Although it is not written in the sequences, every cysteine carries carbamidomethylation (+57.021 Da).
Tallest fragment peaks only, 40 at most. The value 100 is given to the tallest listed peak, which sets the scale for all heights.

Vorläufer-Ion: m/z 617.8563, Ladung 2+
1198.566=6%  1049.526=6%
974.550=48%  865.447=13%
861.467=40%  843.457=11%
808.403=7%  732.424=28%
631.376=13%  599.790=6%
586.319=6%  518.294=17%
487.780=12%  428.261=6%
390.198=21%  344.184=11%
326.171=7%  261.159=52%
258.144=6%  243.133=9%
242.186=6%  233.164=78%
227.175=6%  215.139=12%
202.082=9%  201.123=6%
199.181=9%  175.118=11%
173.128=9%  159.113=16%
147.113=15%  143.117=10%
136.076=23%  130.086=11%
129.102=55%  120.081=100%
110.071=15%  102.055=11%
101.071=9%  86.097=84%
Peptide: FLIETLKNEK
Probability: 0.99
Modified residues: none; Formula: C57H95N13O17; Precursor error: +0.9 ppm; Explained intensity: 81%; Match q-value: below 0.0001; Protein match: Uncharacterized protein (MEDL_56639, A0A8S3UQH6); Residues: 18-27; Protein's organism: Mytilus edulis; Neutral mass: 1233.698 Da; Stretches of unproven order: F1-L2, N8-E9
Fragment ions:
86.10	immonium L/I
102.06	immonium E
120.08	immonium F
129.10	y1-18
130.09	y1-17
147.11	y1
199.18	internal LI-28
215.14	internal TL
227.18	internal LI
233.16	a2
242.19	internal LK
243.13	internal IE
258.14	y2-18
261.16	b2
326.17	internal IET-18
344.18	internal IET
390.20	y3
487.78	y8(2+)
518.29	y4
586.32	b5-18
631.38	y5
732.42	y6
843.46	y7-18
861.47	y7
974.55	y8

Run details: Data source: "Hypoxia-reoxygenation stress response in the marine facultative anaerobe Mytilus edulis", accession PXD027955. Material from Mytilus edulis was analysed. Recorded for this sample: material: digestive gland mitochondria; extract: phosphoprotein enrichment; treatment: hypoxia-reoxygenation (10 min anoxia, 15 min reoxygenation). Cleavage enzyme: trypsin. MS used: Q Exactive.